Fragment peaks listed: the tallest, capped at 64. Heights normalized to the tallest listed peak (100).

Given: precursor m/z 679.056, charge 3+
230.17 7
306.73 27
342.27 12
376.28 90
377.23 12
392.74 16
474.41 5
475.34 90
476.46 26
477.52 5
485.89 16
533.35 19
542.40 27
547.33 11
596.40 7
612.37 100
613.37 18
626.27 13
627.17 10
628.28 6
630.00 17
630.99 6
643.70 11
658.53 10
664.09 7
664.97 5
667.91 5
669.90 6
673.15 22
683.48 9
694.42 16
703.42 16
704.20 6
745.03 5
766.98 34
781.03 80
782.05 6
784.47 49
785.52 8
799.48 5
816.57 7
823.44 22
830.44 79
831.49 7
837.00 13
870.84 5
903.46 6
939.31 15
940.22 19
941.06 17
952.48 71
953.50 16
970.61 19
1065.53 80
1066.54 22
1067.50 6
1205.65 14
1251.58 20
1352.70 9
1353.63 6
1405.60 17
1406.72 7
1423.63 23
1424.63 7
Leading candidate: [+229.1629]-FGLFEELWTAHVK[+229.1629]
Conf.: 0.99
Alternative assignments: none close
Modifications: a TMT 6/10/11-plex tag on the N-terminus and a TMT 6/10/11-plex tag on K13 | Bonds covered: 10 of 12
Fragment matches:
- 376.28: y1
- 475.34: y2
- 612.37: y3
- 306.73: y3++
- 683.48: y4
- 342.27: y4++
- 784.47: y5
- 392.74: y5++
- 970.61: y6
- 485.89: y6++
- 542.40: y7++
- 745.03: y10++
- 547.33: b3
- 694.42: b4
- 823.44: b5
- 952.48: b6
- 1065.53: b7
- 1251.58: b8
- 626.27: b8++
- 1352.70: b9
- 1423.63: b10
- 781.03: b11++
- 667.91: b9-H2O++
- 703.42: b10-H2O++
- 533.35: b7++ or y7-H2O++
- 830.44: b12++ or y12++
- 673.15: precursor-H2O+++
- 476.46: y2 iso1
- 613.37: y3 iso1
- 785.52: y5 iso1
- 953.50: b6 iso1
- 1066.54: b7 iso1
- 1353.63: b9 iso1
- 1424.63: b10 iso1

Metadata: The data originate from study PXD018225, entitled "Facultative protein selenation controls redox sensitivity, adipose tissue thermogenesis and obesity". This one is from Mus musculus. The digest was prepared with trypsin. Instrument: LTQ Orbitrap Velos; fragmentation: CID. The fragment scans are low resolution (about ±0.5 m/z).